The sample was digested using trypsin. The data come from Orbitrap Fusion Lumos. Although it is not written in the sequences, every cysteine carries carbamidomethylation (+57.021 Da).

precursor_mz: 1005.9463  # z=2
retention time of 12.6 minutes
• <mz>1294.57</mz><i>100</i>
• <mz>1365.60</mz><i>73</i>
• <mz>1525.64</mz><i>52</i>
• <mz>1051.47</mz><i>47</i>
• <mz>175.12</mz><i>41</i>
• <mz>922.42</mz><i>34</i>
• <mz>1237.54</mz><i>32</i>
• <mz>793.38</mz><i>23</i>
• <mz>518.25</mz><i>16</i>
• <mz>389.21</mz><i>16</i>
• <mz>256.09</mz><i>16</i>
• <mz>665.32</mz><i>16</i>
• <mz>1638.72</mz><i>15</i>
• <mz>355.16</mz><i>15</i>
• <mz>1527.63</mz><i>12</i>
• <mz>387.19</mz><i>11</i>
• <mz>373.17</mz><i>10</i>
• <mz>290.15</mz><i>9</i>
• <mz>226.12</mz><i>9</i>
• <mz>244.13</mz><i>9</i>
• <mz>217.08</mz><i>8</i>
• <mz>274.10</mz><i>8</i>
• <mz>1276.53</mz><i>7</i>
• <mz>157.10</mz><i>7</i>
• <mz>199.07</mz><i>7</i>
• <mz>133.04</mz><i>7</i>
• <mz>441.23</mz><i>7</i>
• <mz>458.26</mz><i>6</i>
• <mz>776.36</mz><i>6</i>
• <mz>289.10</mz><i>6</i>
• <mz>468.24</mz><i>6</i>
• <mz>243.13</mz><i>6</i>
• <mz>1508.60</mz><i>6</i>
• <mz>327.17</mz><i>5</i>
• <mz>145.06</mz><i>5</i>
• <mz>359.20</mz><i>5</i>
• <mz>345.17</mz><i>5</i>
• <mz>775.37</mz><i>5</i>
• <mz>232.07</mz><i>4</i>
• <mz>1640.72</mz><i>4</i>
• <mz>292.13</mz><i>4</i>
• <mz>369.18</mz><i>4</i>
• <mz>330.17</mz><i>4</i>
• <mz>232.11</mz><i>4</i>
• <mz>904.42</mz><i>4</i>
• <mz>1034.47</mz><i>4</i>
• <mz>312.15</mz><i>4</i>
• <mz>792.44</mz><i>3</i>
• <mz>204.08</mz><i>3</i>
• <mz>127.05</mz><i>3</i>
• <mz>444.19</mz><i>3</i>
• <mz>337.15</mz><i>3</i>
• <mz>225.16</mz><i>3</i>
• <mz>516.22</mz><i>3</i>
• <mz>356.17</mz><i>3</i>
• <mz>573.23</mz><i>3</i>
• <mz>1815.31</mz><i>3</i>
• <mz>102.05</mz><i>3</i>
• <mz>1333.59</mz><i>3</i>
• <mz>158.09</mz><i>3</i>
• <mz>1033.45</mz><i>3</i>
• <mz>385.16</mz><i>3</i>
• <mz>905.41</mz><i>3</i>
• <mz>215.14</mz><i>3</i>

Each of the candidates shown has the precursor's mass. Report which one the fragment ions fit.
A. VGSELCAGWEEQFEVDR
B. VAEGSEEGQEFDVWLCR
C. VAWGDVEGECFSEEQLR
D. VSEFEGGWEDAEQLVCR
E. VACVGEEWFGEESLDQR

Candidate A: VGSELCAGWEEQFEVDR. For the b and y ions, the match counts are 16 for A, 1 for B, 1 for C, 1 for D and 1 for E.

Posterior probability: 99%
What each peak is: 102.05 imm E, 127.05 internal-GS-H2O, 133.04 imm C(cam), 145.06 internal-GS, 157.10 b2, 158.09 y1-NH3, 175.12 y1, 199.07 internal-SE-H2O, 204.08 internal-CA-CO, 215.14 internal-EL-CO, 217.08 internal-SE, 226.12 b3-H2O, 232.07 internal-CA, 243.13 internal-EL, 244.13 b3, 256.09 internal-GSE-H2O, 274.10 internal-GSE, 289.10 internal-CAG, 290.15 y2, 312.15 internal-SEL-H2O, 330.17 internal-SEL, 345.17 a4, 355.16 b4-H2O, 373.17 b4, 389.21 y3, 444.19 internal-AGWE, 468.24 b5-H2O, 518.25 y4, 573.23 internal-WEEQ, 665.32 y5, 775.37 y6-H2O, 776.36 y6-NH3, 793.38 y6, 904.42 y7-H2O, 905.41 y7-NH3, 922.42 y7, 1033.45 y8-H2O, 1051.47 y8, 1237.54 y9, 1294.57 y10, 1365.60 y11, 1508.60 y12-NH3, 1525.64 y12, 1638.72 y13